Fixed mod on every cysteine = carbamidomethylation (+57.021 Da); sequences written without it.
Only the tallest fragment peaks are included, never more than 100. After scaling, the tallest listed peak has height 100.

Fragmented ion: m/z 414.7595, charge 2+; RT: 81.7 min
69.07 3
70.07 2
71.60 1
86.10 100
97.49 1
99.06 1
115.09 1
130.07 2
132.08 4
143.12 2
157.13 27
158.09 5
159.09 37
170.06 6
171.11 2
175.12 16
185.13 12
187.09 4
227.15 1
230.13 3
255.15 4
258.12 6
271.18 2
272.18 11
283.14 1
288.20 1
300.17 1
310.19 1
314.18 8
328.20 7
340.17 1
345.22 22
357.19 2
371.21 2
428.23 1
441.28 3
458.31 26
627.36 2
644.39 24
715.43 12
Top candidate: ALWLGLR, probability 0.60; alternatively LAWLAVR, probability 0.20; alternatively another sequence or form, probability 0.20
Measured neutral mass: 827.504 Da
Interpreted peaks (top candidate):
- immonium L/I, 86.10
- internal LG-CO, 143.12
- a2, 157.13
- y1-NH3, 158.09
- immonium W, 159.09
- internal LG, 171.11
- y1, 175.12
- b2, 185.13
- y2-NH3, 271.18
- internal LW-CO, 272.18
- y2, 288.20
- internal LW, 300.17
- y5-NH3^2+, 314.18
- y3-NH3, 328.20
- y3, 345.22
- internal WLG, 357.19
- b3, 371.21
- y4-NH3, 441.28
- y4, 458.31
- y5-NH3, 627.36
- y5, 644.39

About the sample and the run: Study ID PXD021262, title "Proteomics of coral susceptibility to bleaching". Experimental condition: organism: Montipora capitata; material: coral tissue and skeletal matrix. The sample was digested using trypsin. For these measurements the instrument was Q Exactive and fragmentation was done by HCD.